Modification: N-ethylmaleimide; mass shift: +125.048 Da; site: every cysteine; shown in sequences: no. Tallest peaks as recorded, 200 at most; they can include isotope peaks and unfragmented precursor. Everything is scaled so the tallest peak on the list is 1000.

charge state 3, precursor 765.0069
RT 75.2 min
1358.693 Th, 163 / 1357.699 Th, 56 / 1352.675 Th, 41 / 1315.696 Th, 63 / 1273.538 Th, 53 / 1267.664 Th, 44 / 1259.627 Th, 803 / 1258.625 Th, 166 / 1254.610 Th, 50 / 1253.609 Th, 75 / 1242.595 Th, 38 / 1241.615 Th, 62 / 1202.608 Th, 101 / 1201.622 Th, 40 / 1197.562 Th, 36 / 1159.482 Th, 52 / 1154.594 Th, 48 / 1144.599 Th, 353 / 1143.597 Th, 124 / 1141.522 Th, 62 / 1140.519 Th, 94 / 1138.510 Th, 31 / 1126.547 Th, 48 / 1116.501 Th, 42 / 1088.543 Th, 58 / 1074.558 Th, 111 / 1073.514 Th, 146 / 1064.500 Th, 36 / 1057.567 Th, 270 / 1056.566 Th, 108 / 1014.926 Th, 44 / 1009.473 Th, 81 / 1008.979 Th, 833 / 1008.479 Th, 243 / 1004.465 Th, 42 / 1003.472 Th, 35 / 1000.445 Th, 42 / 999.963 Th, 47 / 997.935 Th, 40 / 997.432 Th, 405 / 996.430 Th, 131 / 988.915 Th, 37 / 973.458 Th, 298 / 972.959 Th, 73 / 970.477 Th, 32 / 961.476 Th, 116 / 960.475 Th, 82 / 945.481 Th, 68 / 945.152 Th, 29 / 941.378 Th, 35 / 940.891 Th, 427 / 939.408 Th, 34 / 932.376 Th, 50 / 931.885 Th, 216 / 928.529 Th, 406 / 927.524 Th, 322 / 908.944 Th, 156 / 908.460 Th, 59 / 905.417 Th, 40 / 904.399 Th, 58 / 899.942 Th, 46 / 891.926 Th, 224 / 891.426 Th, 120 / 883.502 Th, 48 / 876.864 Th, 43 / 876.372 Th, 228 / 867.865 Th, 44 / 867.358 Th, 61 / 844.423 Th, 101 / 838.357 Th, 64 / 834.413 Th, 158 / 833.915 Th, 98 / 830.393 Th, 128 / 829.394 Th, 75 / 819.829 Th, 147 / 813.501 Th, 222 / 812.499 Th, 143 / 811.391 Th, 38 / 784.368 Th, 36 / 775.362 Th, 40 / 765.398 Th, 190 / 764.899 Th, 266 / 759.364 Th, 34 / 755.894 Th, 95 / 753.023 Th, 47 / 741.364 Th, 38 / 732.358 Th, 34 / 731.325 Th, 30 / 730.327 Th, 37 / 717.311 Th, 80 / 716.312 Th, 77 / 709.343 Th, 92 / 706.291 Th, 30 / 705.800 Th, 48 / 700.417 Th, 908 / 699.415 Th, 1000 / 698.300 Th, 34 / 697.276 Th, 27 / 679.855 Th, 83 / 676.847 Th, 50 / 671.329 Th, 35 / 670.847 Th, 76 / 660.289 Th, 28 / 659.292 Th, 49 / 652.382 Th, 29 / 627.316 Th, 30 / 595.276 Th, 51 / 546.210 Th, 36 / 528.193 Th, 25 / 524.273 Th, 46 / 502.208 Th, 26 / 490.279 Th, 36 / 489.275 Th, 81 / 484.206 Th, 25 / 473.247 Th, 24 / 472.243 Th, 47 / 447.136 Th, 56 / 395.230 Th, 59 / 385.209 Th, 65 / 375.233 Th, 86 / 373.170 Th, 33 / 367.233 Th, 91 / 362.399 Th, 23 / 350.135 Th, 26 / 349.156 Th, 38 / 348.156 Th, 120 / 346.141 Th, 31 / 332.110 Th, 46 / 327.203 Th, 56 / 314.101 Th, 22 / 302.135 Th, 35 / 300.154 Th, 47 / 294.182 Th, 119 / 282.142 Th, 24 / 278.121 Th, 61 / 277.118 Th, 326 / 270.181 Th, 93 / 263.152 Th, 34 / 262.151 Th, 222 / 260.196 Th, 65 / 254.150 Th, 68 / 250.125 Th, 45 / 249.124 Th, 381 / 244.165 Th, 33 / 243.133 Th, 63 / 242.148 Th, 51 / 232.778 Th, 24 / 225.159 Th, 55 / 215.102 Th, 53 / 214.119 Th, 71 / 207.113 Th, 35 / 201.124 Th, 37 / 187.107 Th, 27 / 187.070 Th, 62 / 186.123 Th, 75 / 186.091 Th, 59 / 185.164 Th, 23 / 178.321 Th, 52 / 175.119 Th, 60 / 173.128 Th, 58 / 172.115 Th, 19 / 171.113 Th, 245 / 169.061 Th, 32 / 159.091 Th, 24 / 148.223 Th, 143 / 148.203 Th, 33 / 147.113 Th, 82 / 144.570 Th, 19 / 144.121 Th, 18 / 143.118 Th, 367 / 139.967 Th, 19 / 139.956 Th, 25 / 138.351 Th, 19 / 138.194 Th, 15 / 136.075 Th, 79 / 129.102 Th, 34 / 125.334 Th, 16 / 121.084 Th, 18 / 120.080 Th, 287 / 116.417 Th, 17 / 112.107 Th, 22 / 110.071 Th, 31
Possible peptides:
1. EGILELCHNYGTENDADFK, 99%
Chemical formula: C99H145N25O36S | Calculated mass: 2292.0005 Da | Precursor error: -0.7 ppm | Cleavages seen: 14 of 18 | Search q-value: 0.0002 | Measured neutral mass: 2291.999 Da
Peak identities: 110.071 H immonium, 120.080 F immonium, 121.084 F immonium M+1, 129.102 y1-H2O, 136.075 Y immonium, 147.113 y1, 169.061 b2-H2O, 187.070 b2, 282.142 b3-H2O, 294.182 y2, 300.154 b3, 395.230 b4-H2O, 524.273 b5-H2O, 595.276 y5, 697.276 y12-NH3²⁺, 705.800 y12²⁺, 819.829 y13²⁺, 838.357 y7, 867.358 y14-H2O²⁺, 867.865 y14-H2O²⁺ M+1, 876.372 y14²⁺, 931.885 y15-H2O²⁺, 939.408 y8, 940.891 y15²⁺, 988.915 y16-NH3²⁺, 996.430 y9, 997.432 y16²⁺, 997.935 y16²⁺ M+1, 1116.501 b9-H2O, 1159.482 y10, 1273.538 y11

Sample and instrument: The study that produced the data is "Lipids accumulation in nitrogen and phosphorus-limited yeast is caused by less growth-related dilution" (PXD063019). Species in the dataset: Yarrowia lipolytica and Rhodotorula toruloides. The sample: strain: IFO0880; material: cells; method: label-free data-dependent acquisition, Orbitrap Fusion Lumos. Digestion of the proteins employed trypsin. Spectra were acquired by HCD fragmentation.